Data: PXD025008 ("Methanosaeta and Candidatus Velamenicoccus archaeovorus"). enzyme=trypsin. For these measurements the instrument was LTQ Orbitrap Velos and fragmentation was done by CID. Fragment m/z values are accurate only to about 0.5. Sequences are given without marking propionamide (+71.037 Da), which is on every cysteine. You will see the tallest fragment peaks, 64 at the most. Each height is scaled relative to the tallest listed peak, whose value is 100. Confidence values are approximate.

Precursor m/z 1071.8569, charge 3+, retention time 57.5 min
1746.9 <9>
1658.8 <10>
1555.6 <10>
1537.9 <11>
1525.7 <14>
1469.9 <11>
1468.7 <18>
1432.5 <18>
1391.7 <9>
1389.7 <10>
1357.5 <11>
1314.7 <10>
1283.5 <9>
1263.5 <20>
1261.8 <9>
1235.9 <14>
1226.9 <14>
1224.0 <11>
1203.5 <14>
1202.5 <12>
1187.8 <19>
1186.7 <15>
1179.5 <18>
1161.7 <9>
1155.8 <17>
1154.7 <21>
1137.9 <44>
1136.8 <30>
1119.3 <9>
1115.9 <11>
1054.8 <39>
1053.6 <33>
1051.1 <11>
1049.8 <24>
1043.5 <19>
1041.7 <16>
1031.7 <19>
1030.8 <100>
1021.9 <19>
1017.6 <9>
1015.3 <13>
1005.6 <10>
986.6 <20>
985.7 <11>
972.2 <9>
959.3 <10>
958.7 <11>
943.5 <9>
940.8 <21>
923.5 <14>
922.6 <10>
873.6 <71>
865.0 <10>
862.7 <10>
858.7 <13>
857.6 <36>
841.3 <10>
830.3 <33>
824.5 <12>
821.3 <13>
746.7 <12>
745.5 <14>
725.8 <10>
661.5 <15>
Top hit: LYDGTM[Oxidation]GSVTIGGTVSPAGGNFEEPVTQATLK (highly likely, 90%)
Molecular formula: C139H221N35O50S
Calculated mass: 3212.5547 Da
Error: -1.8 ppm
Intensity explained: 44%
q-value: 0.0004
Observed mass: 3212.549 Da
Residues the ladder does not order: L1-S8, G12-V15, P17-A18, G19-F22, P25-V26, T27-Q28, A29-K32
Labelled peaks: 661.5 (y6) | 857.6 (y8 +PV) | 986.6 (y9 +E) | 1115.9 (y10 +E) | 1658.8 (y16) | 830.3 (y16++) | 873.6 (y17++ +S) | 1030.8 (y21++) | 1137.9 (y23++ +TI) | 841.3 (b8) | 1041.7 (b10 +VT) | 1154.7 (b11 +I) | 862.7 (b18++) | 1179.5 (b24++) | 1391.7 (b28++) | 922.6 (b9-H2O) | 1136.8 (b11-H2O) | 858.7 (y8 13C) | 1155.8 (b11 13C)